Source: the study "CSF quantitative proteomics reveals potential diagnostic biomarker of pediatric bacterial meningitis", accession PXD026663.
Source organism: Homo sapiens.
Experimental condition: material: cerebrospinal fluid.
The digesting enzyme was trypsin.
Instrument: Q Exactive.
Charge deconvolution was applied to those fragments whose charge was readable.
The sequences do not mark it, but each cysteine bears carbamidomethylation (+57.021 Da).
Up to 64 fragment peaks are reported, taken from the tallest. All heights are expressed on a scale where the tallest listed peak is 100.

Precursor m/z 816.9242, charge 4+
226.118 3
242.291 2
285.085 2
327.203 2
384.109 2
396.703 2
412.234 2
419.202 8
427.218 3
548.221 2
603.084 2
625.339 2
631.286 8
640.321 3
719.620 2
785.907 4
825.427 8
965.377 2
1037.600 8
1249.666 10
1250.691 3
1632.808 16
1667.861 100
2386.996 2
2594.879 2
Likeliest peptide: IVNPTLDSLTLEWDPPSHPN(deam)GILTEYTLK
Posterior probability: 55%
Alternatives: none close
Observed mass: 3263.668 Da
Explained peaks: y15 1667.861; y11 1249.666; y15-H2O++ 825.427; y9 1037.600; internal PPSHPN(deam) 631.286; internal PPSH 419.202; y14++ 785.907; internal PTLD 427.218; b3 327.203; y11++ 625.339